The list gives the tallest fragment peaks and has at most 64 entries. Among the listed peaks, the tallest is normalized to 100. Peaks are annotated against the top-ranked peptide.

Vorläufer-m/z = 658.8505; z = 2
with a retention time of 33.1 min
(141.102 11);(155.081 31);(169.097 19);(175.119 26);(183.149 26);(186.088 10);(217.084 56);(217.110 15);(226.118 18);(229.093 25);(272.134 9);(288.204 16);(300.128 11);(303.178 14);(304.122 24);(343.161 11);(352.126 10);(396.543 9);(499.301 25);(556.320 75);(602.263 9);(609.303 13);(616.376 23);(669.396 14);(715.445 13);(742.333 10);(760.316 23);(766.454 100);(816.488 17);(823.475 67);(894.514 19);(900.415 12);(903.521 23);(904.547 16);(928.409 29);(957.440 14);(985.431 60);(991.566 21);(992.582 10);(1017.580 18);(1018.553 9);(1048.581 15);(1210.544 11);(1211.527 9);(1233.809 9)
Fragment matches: y1 at 175.119, b3 at 229.093, y8 at 903.521, y5 at 616.376, y9 at 1017.580, y7 at 816.488, y2 at 288.204, y6 at 715.445, b4 at 300.128, b7 at 602.263, a4 at 272.134
Sequence: GGNANSTVTQVLR (confidence 0.99)
Calculated mass: 1315.6844 Da | Error: +1.5 ppm | Share of listed intensity explained: 19% | Protein match: Ribosome production factor 2 homolog (RPF2, Q2YDN6) | Protein's organism: Bos taurus | Neutral mass: 1315.686 Da | Residues the ladder does not order: G1-N3, T9-V11
Likely also present: SGDRGETGPAGPAGPIGPVGAR, 3+, precursor 659.34. Ions: y3 at 303.178, y5 at 499.301, y6 at 556.320, b8 at 760.316, y8 at 766.454, y9 at 823.475, y10 at 894.514, b10 at 928.409, b11 at 985.431, y11 at 991.566, y12 at 1048.581, b14 at 1210.544

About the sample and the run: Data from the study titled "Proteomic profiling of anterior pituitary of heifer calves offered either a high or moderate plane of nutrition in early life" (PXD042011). In terms of species, the sample is from Bos taurus. Conditions of this sample: material: anterior pituitary; time: 21 weeks of age. Digestion of the proteins employed trypsin. Precursors were fragmented using HCD; instrument: Q Exactive HF.